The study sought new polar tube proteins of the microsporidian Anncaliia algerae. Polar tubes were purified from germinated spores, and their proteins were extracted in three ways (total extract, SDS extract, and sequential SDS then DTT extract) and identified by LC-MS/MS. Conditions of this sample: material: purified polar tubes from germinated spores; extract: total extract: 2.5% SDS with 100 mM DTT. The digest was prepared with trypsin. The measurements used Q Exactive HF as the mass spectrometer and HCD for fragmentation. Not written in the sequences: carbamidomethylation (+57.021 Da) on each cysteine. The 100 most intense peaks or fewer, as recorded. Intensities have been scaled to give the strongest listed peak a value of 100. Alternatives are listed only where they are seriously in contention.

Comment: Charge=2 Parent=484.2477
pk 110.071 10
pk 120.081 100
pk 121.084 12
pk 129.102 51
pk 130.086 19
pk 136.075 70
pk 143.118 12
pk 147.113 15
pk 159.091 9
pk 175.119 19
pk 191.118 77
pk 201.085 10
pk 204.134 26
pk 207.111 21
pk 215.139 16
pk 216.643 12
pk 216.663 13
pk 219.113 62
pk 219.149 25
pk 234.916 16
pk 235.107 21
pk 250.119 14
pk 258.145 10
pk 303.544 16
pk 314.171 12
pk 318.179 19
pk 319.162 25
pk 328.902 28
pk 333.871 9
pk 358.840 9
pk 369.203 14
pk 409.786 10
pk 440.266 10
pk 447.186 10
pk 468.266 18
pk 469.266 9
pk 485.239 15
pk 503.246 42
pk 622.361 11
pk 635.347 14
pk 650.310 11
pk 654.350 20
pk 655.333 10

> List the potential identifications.
  AFVFPSDGK (confidence 99%)

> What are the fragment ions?
imm. F 120.081
a2 191.118
b2 219.113
y1-H2O 129.102
y5 503.246
y2 204.134
y3 319.162
b3 318.179
y1-NH3 130.086
y1 147.113
imm. F iso1 121.084
y6 650.310
internal-FPSD 447.186

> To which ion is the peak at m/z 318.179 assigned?
Identity of m/z 318.179: b3 - the first 3 residues (AFV), charge 1+.

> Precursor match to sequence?
The calculated value is m/z 484.2478, and the resulting error is -0.2 ppm.

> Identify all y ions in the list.
y1, y2, y3, y5 and y6.